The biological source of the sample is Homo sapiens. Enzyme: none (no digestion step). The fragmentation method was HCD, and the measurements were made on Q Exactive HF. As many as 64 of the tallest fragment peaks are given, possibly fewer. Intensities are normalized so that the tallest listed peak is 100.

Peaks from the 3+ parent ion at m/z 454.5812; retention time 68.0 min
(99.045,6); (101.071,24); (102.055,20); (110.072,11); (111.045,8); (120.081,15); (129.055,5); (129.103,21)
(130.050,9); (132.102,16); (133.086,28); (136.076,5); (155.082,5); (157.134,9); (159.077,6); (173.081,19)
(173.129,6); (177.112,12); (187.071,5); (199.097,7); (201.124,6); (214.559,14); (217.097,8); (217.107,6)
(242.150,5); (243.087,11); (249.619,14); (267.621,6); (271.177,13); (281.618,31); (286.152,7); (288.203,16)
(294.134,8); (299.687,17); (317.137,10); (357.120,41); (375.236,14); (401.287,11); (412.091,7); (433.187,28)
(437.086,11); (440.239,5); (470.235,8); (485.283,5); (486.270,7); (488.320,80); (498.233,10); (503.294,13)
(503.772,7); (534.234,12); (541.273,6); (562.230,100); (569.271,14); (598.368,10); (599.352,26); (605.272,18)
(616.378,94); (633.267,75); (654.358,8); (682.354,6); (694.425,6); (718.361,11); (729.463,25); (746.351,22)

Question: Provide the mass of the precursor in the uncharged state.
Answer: 1360.722 Da, from (m/z − 1.00728) × 3.

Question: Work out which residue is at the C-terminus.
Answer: Leucine or isoleucine (L/I)

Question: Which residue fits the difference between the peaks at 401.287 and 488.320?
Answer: Between the peaks lies a gap of 87.033, matching serine (S), for which the residue mass is 87.032.

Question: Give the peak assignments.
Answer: [(132.102, "y1"), (288.203, "y2"), (401.287, "y3"), (488.320, "y4"), (616.378, "y5"), (729.463, "y6"), (286.152, "b2"), (433.187, "b3"), (217.097, "b3(2+)"), (562.230, "b4"), (281.618, "b4(2+)"), (633.267, "b5"), (317.137, "b5(2+)"), (746.351, "b6"), (271.177, "y2-NH3"), (598.368, "y5-H2O"), (599.352, "y5-NH3"), (299.687, "y5-H2O(2+)"), (498.233, "b4-CH4SO"), (569.271, "b5-CH4SO"), (682.354, "b6-CH4SO"), (534.234, "a4"), (605.272, "a5"), (718.361, "a6"), (173.129, "internal SL-CO"), (201.124, "internal SL"), (242.150, "internal LQ"), (485.283, "internal QSLR"), (101.071, "imm. Q"), (102.055, "imm. E")]

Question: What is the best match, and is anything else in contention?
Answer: REM(ox)EALQSLRL (confidence 0.99)

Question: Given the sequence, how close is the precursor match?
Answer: Referenced to the computed m/z of 454.5784, the error is +6.2 ppm.